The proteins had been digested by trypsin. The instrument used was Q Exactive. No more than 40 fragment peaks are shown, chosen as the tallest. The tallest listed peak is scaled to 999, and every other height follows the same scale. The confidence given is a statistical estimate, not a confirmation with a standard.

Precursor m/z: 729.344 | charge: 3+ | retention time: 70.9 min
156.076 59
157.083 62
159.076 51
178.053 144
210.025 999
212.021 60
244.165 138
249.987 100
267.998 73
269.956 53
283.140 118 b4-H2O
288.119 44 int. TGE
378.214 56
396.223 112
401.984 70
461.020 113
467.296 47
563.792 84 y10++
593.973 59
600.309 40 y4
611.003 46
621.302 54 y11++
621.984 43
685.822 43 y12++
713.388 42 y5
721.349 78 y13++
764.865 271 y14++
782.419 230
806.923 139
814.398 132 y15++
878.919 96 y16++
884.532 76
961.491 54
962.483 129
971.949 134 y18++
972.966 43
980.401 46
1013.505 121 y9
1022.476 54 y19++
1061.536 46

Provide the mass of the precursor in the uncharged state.
2185.010 Da, where the mass equals 3 times (m/z − 1.00728).

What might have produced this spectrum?
AATGEEVSAEDLGGADLHC[+57.0215]RK
Certainty: 99%

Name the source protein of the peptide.
Methylcrotonoyl-CoA carboxylase beta chain, mitochondrial (MCCC2, Q9HCC0, Homo sapiens), residues 249 to 269; it is shared, with other genes numbering 1.

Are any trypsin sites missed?
Missed cleavages: 1; C-terminal to R20.

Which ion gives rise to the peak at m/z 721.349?
At m/z 721.349 the ion is y13++, which denotes the last 13 residues (AEDLGGADLHCRK), charge 2+.

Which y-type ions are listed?
y4, y5, y9, y10, y11, y12, y13, y14, y15, y16, y18 and y19.